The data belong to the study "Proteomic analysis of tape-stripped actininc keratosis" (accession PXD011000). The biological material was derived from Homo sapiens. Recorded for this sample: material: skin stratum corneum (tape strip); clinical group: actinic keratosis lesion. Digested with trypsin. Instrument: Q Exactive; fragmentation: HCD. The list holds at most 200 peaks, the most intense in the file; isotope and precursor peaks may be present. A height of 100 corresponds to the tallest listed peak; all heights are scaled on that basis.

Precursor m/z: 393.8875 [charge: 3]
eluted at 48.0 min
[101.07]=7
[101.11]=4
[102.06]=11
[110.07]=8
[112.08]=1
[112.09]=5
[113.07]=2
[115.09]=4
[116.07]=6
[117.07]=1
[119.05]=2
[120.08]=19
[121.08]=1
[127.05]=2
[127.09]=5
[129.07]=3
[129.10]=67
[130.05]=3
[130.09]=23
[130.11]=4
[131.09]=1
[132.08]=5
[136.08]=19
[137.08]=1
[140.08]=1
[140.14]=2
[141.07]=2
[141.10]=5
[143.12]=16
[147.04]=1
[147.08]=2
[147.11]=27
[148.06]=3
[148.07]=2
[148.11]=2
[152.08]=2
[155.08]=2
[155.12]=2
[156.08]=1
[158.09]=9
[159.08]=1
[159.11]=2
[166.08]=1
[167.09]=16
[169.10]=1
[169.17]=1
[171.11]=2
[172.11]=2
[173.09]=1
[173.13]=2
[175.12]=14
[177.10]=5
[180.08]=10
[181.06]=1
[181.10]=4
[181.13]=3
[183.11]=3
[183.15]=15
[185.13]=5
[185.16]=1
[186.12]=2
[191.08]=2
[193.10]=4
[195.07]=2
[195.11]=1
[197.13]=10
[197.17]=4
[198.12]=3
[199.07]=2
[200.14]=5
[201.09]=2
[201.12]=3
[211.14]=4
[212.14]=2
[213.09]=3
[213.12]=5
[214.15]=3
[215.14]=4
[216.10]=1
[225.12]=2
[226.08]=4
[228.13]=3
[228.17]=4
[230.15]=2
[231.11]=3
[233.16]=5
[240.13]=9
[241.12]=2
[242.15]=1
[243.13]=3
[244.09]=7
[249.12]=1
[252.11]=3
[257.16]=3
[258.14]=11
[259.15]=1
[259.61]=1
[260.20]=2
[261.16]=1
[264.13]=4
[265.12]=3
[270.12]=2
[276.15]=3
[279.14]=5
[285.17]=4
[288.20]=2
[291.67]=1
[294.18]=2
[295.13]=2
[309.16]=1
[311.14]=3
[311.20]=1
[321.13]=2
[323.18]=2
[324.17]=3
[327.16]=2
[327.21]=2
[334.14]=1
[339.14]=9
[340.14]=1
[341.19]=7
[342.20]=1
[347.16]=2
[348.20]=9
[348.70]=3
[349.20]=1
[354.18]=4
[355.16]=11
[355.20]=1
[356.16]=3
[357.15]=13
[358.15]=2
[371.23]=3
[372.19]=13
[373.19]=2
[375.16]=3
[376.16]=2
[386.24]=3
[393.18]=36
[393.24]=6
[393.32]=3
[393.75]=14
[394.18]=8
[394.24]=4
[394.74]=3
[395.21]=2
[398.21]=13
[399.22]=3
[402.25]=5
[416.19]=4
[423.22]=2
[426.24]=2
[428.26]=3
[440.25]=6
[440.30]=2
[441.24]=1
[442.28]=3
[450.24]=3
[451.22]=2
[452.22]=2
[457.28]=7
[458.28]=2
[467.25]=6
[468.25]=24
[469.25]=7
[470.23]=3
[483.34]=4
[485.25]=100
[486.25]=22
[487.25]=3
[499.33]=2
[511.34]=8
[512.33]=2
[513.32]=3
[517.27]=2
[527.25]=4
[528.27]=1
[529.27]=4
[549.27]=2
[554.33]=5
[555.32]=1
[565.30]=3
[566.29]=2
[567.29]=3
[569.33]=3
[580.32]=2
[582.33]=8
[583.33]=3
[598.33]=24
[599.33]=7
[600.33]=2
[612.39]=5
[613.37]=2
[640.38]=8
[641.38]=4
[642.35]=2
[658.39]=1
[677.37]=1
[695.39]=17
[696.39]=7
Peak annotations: 147.11 y1 +K, 341.19 y2 +H(+57.02), 398.21 y3 +G, 485.25 y4 +S, 243.13 y4²⁺, 598.33 y5 +I, 695.39 y6 +P, 348.20 y6²⁺, 258.14 b2 +KE, 372.19 b3 +N, 582.33 b5 +LP, 291.67 b5²⁺, 517.27 b9²⁺, 129.10 y1-H2O, 130.09 y1-NH3, 324.17 y2-NH3, 580.32 y5-H2O, 677.37 y6-H2O, 240.13 b2-H2O, 241.12 b2-NH3, 354.18 b3-H2O, 355.16 b3-NH3, 468.25 b4-NH3, 565.30 b5-NH3, 101.11 a1, 230.15 a2, 554.33 a5, 173.13 IS-CO internal, 183.11 IS-H2O internal, 183.15 LP-CO internal, 200.14 NL-CO internal, 201.12 IS internal, 211.14 LP internal, 216.10 EN-CO internal, 226.08 EN-H2O internal, 228.13 NL internal, 244.09 EN internal, 252.11 GH(+57.02) internal, 321.13 SGH(+57.02)-H2O internal, 339.14 SGH(+57.02) internal, 355.20 PISG internal, 102.06 imm(E), 110.07 imm(H), 130.11 y1-H2O M+1, 131.09 y1-NH3 M+1, 148.11 y1 M+1, 259.15 b2 M+1, 340.14 SGH(+57.02) internal M+1, 342.20 y2 M+1, 348.70 y6²⁺ M+1, 349.20 y6²⁺ M+2, 356.16 b3-NH3 M+1, 399.22 y3 M+1, 469.25 b4-NH3 M+1, 486.25 y4 M+1, 487.25 y4 M+2, 583.33 b5 M+1, 599.33 y5 M+1, 696.39 y6 M+1
Possible identities:
- KENLPISGH(+57.02)K - 0.90
PTMs: carbamidomethylation on H9
Chemical formula: C51H86N16O16
Monoisotopic mass: 1178.6408 Da
Precursor error: -0.1 ppm
Share of listed intensity explained: 50%
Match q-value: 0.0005
Measured neutral mass: 1178.641 Da
Order not shown by the fragments: K1-E2